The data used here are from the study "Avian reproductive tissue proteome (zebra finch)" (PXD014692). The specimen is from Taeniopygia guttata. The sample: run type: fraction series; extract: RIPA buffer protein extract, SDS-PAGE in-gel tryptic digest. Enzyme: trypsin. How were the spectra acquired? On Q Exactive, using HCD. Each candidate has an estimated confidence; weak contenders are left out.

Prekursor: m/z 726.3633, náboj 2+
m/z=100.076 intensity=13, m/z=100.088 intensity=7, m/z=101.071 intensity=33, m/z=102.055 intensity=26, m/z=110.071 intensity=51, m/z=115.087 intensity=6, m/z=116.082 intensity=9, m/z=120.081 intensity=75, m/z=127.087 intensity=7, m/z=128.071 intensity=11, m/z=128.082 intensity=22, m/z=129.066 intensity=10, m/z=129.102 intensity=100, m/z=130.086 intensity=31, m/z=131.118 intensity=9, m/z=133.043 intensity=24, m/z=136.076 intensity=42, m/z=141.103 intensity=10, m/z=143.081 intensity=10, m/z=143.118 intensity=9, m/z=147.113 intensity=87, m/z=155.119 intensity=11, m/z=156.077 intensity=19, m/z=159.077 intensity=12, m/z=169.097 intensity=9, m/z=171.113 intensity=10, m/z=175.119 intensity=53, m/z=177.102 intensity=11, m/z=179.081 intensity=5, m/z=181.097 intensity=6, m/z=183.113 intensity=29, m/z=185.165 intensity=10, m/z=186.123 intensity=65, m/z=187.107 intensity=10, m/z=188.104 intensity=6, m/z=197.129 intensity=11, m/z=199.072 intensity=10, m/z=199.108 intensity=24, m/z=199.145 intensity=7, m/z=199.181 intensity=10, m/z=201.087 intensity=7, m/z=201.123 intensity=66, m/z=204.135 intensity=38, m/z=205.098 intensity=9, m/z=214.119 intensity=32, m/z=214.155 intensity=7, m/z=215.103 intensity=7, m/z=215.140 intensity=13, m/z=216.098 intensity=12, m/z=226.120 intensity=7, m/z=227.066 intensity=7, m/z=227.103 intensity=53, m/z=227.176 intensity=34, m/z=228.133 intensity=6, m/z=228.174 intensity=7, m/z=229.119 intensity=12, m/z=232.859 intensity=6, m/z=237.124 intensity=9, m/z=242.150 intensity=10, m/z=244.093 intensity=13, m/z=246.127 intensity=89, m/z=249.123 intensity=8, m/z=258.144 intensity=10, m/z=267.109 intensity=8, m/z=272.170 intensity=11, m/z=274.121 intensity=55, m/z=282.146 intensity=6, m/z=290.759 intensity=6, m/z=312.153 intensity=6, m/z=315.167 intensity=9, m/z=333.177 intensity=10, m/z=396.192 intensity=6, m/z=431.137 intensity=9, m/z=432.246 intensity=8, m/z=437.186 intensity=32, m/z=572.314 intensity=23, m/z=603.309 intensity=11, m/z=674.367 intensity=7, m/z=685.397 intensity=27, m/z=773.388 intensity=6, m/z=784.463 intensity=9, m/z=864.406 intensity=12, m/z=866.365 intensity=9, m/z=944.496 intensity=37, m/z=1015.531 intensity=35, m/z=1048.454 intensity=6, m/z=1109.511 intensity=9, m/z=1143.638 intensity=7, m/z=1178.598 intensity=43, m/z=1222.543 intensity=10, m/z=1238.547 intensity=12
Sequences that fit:
* C[Carbamidomethyl]LYAC[Carbamidomethyl]VLTAQPR - 99%
Mods: carbamidomethylation on C1 and carbamidomethylation on C5
Calculated monoisotopic mass: 1450.7061 Da
Backbone bonds with an ion: 8 of 11
Protein match: Elongation factor 2 (EEF2, H0YRX1)
Protein positions: 728-739
Observed mass: 1450.712 Da
Identified fragments: a2 = 246.127 | b2 = 274.121 | y1 = 175.119 | y10 = 1178.598 | imm(Y) = 136.076 | y8 = 944.496 | y9 = 1015.531 | imm(Q) = 101.071 | b3 = 437.186 | y6 = 685.397 | a1 = 133.043 | y5 = 572.314 | y2 = 272.170 | y7 = 784.463